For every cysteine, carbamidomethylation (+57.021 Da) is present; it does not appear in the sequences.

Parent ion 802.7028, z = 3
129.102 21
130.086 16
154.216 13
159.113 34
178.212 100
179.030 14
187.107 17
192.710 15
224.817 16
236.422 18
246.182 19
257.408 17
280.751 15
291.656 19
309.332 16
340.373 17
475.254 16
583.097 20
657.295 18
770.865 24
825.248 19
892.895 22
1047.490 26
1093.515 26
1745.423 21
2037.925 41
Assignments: y1-H2O at 129.10, y1-NH3 at 130.09, a2 at 159.11, b2 at 187.11, y2 at 246.18, y4 at 475.25, b12++ at 657.30, b14++ at 770.87, b16-H2O++ at 892.90, b10 at 1047.49, y9 at 1093.52
Possible sequences: {"SVADHLGTEHHEVQFDENDVK": "highly likely"}
Formula: C102H152N30O38 | Monoisotopic mass: 2405.0884 Da | Mass error: -0.8 ppm | Matched intensity: 40% | Taxon: Trichoplusia ni | Precursor neutral mass: 2405.087 Da | Order not shown by the fragments: S1-V2, A3-H10, H11-E12, V13-Q14, F15-E17, N18-D19, V20-K21

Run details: Species listed for the study: Spodoptera frugiperda and Trichoplusia ni. Peptides were produced with trypsin as the protease. Processing: isotope clusters collapsed and converted to charge 1; other peaks left as measured.